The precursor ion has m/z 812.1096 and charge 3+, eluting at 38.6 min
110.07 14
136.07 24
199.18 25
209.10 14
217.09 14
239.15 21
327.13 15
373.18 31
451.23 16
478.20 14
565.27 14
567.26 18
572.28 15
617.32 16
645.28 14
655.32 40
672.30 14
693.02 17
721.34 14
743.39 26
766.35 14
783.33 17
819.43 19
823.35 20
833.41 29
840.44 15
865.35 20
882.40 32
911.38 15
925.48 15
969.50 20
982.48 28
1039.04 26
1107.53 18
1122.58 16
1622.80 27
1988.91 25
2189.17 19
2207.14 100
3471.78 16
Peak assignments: nothing assigned
Ranked matches: no confident match
Observed mass: 2433.307 Da

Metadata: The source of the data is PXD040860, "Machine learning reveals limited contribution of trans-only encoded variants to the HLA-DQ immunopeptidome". organism=Homo sapiens. Experimental condition: run type: fraction series; strain: IHW09013; material: HLA-homozygous B lymphoblastoid cells; medium: RPMI with 15% fetal bovine serum and sodium pyruvate; extract: HLA-DQ-bound peptides (SPVL3 antibody affinity eluate); fraction: RP-HPLC fraction 26. The peptides were analyzed without enzymatic digestion. MS/MS acquired on TripleTOF 5600.